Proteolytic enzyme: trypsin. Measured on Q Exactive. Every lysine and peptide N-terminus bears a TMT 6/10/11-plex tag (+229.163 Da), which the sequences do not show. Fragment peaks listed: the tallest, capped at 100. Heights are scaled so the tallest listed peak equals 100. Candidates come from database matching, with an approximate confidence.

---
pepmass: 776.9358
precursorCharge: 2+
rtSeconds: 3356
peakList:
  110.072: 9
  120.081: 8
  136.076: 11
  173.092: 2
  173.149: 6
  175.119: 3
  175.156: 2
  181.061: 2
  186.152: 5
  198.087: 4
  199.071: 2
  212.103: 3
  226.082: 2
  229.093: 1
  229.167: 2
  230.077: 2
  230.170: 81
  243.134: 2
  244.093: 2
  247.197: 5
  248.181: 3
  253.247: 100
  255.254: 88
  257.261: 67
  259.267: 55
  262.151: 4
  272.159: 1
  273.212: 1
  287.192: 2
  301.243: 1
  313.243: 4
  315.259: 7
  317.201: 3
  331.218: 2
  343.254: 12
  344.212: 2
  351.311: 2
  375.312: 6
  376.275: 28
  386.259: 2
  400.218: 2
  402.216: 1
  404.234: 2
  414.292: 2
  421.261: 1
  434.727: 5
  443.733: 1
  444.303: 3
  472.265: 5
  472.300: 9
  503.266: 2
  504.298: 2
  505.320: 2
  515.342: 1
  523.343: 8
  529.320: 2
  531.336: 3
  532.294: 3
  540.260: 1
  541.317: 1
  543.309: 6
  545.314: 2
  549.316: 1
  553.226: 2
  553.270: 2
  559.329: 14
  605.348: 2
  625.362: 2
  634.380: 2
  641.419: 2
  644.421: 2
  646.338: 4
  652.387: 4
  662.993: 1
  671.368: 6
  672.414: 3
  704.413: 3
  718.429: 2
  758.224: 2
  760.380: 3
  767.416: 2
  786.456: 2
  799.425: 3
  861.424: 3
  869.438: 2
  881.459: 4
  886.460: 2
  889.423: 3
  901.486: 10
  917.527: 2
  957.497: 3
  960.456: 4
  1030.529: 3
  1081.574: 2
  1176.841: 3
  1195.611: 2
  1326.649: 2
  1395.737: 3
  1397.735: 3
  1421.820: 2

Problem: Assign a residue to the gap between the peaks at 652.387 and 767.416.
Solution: A difference of 115.029 is observed; it matches aspartate (D), residue mass 115.027.

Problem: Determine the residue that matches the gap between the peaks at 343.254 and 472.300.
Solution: A residue mass of 129.043, that of glutamate (E), matches the observed gap of 129.046.

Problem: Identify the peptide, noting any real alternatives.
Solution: LESINDEFK
Certainty: confident, 99%

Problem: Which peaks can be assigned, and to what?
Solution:
120.081	immonium F
230.170	tag ion
315.259	a1
343.254	b1
376.275	y1
444.303	a2
472.300	b2
523.343	y2
531.336	a3
541.317	b3-H2O
559.329	b3
634.380	y3-H2O
644.421	a4
652.387	y3
672.414	b4
767.416	y4
786.456	b5
881.459	y5
901.486	b6
1030.529	b7
1081.574	y7

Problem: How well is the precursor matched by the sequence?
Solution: Calc. m/z 776.9348, error +1.3 ppm.

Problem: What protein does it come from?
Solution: Succinate dehydrogenase [ubiquinone] iron-sulfur subunit, mitochondrial (KIW84_035142, A0A9D4Y0G3, Pisum sativum), residues 237 to 245.

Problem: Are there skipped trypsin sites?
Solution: It has none.

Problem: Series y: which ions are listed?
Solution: y1, y2, y3, y4, y5 and y7.